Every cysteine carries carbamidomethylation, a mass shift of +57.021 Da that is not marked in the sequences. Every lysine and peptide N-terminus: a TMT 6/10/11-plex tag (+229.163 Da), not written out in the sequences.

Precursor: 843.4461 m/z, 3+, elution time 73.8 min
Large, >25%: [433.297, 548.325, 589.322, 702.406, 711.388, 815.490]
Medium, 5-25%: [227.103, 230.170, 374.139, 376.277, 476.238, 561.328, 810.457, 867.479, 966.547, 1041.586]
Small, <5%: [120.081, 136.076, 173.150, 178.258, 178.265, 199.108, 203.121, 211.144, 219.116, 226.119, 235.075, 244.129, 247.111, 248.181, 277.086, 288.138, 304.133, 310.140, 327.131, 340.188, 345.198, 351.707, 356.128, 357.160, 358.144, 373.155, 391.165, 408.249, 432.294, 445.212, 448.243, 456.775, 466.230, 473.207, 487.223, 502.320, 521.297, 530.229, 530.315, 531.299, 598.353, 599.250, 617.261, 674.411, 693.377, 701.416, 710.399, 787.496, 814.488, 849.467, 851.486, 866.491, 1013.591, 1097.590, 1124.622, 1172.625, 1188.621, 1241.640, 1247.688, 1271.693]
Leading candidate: DMIILPEM(+15.99)VGSMVGVYN(+0.98)GK (prob. 90%) / DMIILPEMVGSM(+15.99)VGVYN(+0.98)GK (prob. 10%)
Mods: oxidation on M8 and deamidation on N17
Monoisotopic mass: 2527.3142 Da
Precursor error: +0.9 ppm
Share of listed intensity explained: 91%
Cleavages seen: 16 of 18
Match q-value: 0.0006
Peaks accounted for (best match): 136.076 -> imm Y, 199.108 -> int PE-28, 211.144 -> int LP, 219.116 -> int M(+15.99)V-28, 226.119 -> int VGS-18, 227.103 -> int PE, 230.170 -> whole tag, 244.129 -> int VGS, 247.111 -> int M(+15.99)V, 277.086 -> int EM(+15.99), 288.138 -> int MVG, 304.133 -> int M(+15.99)VG, 340.188 -> int LPE, 345.198 -> b1, 356.128 -> int PEM(+15.99)-18, 374.139 -> int PEM(+15.99), 376.277 -> y1, 391.165 -> int M(+15.99)VGS, 433.297 -> y2, 448.243 -> a2, 473.207 -> int PEM(+15.99)V, 476.238 -> b2, 487.223 -> int LPEM(+15.99), 530.229 -> int PEM(+15.99)VG, 530.315 -> y3-18, 531.299 -> y3-17, 548.325 -> y3, 561.328 -> a3, 589.322 -> b3, 617.261 -> int PEM(+15.99)VGS, 674.411 -> a4, 693.377 -> y4-18, 702.406 -> b4, 711.388 -> y4, 787.496 -> a5, 810.457 -> y5, 815.490 -> b5, 867.479 -> y6, 966.547 -> y7, 1013.591 -> a7, 1041.586 -> b7, 1097.590 -> y8, 1124.622 -> b8-64, 1188.621 -> b8, 1241.640 -> y10

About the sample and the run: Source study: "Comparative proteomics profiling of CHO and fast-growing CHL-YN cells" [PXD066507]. The sample under study is from Cricetulus griseus. Sample conditions: tmt channels: CHO-K1-IgG cells, CHL-YN-IgG cells, lung tissue (triplicates); fraction: 12. The digest was prepared with trypsin. The instrument in this experiment was Orbitrap Fusion Lumos; ions were fragmented by HCD.